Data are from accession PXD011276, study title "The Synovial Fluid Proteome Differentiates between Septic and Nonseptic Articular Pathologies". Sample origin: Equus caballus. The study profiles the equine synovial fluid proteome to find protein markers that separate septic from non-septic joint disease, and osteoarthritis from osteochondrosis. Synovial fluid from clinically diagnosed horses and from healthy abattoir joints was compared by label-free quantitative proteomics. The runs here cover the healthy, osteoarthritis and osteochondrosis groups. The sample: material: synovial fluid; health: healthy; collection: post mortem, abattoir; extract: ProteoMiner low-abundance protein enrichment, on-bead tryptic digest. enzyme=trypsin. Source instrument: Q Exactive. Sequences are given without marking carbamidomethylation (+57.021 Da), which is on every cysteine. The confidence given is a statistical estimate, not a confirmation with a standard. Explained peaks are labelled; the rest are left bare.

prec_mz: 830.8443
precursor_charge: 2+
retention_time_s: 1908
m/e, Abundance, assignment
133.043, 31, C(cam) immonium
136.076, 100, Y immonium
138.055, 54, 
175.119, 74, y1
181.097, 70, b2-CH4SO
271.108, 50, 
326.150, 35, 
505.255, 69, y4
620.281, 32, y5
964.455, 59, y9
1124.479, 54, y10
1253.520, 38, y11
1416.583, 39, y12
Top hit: M[Oxidation]PYECGSSLDVCAR (prob. 0.99)
Chemical formula: C66H105N19O25S3
Share of listed intensity explained: 80%
Protein's organism: Equus caballus
Residues whose order the peaks leave open: M1-P2, G6-L9, V11-A13